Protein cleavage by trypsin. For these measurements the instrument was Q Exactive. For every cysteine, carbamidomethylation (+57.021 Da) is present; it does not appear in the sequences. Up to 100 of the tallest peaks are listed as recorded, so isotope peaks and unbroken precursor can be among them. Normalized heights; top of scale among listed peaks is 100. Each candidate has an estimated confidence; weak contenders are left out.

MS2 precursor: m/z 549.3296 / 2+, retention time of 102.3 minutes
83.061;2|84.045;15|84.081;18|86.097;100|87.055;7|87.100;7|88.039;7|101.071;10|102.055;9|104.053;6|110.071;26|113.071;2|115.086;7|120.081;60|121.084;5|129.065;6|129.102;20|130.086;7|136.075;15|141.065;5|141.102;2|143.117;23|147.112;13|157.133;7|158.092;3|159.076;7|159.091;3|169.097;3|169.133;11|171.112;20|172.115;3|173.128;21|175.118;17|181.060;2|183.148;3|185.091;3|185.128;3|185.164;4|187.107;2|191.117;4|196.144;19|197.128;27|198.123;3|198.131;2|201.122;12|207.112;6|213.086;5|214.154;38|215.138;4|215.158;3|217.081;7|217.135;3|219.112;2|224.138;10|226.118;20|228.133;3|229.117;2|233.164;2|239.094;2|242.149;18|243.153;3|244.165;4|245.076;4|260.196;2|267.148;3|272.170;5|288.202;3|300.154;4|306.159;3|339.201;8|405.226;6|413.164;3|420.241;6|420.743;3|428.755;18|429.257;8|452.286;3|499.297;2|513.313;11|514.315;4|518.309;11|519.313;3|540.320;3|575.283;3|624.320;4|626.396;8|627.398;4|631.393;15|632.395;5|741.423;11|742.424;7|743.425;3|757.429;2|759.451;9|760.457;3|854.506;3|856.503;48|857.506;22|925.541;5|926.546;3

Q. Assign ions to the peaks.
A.
y1 175.118
y2 306.159
y3 405.226
y4 518.309
y5 631.393
y6 759.451
y7 856.503
y7^2 428.755
b2 242.149
b3 339.201
y1-NH3 158.092
y7-NH3^2 420.241
b2-H2O 224.138
a1 101.071
a2 214.154
precursor-H2O^2 540.320
int. LPQI 452.286
immonium Q-NH3 84.045
immonium L/I 86.097
immonium M 104.053
immonium L/I 13C 87.100
a2 13C 215.158
b2 13C 243.153
y7-NH3^2 13C 420.743
y7^2 13C 429.257
y4 13C 519.313
y5 13C 632.395
y6 13C 760.457
y7 13C 857.506

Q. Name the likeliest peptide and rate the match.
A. QLPQILVMR - 0.99